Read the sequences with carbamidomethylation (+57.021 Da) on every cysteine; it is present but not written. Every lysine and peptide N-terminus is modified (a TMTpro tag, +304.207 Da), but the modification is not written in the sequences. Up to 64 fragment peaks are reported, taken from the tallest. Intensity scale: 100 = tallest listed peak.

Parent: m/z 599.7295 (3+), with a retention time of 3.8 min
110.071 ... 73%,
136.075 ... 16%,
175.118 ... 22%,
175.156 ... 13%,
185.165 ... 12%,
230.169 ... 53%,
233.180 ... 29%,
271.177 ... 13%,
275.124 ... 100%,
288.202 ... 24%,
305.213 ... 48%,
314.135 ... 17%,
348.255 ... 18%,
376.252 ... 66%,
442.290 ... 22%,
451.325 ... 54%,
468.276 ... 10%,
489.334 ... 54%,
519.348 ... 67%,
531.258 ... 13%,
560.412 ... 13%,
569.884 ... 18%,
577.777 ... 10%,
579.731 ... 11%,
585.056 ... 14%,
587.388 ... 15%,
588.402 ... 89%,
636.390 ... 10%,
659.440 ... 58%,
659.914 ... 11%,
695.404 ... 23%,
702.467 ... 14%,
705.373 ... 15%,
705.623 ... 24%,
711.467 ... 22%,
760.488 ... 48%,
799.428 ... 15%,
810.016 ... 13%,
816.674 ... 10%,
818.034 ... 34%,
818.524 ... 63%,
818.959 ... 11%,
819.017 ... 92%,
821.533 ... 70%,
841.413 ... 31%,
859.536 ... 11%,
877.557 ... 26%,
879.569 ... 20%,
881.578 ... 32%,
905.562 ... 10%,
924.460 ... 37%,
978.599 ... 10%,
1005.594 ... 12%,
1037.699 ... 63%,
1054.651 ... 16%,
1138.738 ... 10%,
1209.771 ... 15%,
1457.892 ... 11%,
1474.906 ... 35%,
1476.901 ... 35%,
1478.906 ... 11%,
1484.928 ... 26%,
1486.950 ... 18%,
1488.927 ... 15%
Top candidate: ALVATPGKK
Match confidence: secure, 99%
Competing matches: -
Theoretical neutral mass: 1796.1705 Da
Share of listed intensity explained: 35%
Protein match: Nucleolin (NCL, P19338)
Position in protein: 117-125
Peak labels: b3 (588.402); y4 2+ (519.348); b1 (376.252); y4 (1037.699); b4 (659.440); b2 (489.334); y1 (451.325); b5 (760.488); whole tag (305.213); y8 2+ (711.467); y5 2+ (569.884); a1 (348.255); y6 (1209.771); y8-H2O 2+ (702.467); a3 (560.412); y5 (1138.738)

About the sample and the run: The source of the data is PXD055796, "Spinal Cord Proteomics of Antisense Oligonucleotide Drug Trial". This sample is of Homo sapiens origin. The sample: run type: fraction series; material: spinal cord tissue; extract: high-pH reversed-phase peptide fraction; fraction: 43. The proteins underwent trypsin digestion. MS instrument: Orbitrap Astral | fragmentation: HCD.